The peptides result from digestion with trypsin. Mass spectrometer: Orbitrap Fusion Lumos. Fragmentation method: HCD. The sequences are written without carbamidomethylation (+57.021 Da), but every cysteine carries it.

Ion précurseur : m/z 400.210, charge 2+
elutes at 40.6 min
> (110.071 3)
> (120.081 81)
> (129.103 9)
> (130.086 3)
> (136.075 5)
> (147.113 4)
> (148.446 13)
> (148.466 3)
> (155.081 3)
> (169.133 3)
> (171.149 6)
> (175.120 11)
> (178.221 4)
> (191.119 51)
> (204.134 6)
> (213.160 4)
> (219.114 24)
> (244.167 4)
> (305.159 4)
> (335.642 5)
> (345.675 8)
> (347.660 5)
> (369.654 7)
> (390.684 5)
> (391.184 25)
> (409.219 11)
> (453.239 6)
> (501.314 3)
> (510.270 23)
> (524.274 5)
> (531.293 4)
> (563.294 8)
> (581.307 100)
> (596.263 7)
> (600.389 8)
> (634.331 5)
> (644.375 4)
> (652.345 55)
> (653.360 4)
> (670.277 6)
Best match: FAATSFR
ID confidence: probable, 95%
Formula: C37H54N10O10; Calculated monoisotopic mass: 798.4024 Da; Bond coverage: 5 of 6; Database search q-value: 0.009; Order not shown by the fragments: S5-F6
What each peak is: F immonium = 120.081, y1 = 175.120, a2 = 191.119, b2 = 219.114, y2-NH3 = 305.159, y3 = 409.219, y4 = 510.270, y5-H2O = 563.294, y5 = 581.307, y6-H2O = 634.331, y6 = 652.345